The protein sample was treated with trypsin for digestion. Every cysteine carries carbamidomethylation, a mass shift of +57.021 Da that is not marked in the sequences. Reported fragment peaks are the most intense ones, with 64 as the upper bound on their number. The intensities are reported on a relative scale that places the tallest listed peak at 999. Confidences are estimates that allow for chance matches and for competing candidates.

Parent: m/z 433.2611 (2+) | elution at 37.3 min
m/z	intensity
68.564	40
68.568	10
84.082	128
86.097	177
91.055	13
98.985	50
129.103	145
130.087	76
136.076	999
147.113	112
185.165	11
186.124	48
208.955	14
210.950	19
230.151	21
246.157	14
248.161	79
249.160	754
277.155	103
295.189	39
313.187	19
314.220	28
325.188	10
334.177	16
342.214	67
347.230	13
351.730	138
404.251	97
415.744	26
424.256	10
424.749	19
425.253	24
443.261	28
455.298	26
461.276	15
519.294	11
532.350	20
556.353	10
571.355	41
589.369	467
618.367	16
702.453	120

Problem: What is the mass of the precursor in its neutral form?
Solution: It is 864.508 Da, since (m/z − 1.00728) × 2 gives that value.

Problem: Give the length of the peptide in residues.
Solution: 8 residues in total.

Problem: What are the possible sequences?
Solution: YLGKGVTK, confident

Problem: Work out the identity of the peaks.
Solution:
84.082 → immonium K-NH3
86.097 → immonium L/I
129.103 → y1-H2O
130.087 → y1-NH3
136.076 → immonium Y
147.113 → y1
186.124 → int(GK)
230.151 → y2-H2O
248.161 → y2
249.160 → a2
277.155 → b2
295.189 → y6++
334.177 → b3
342.214 → int(GKGV)
347.230 → y3
351.730 → y7++
404.251 → y4
424.256 → p-H2O++
424.749 → p-NH3++
519.294 → b5
532.350 → y5
571.355 → y6-H2O
589.369 → y6
618.367 → b6
702.453 → y7

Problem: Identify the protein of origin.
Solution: Enolase (eno, O69174), residues 59 to 66; the same sequence is also encoded elsewhere (other genes: 1).

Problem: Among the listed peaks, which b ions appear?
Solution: b2, b3, b5 and b6.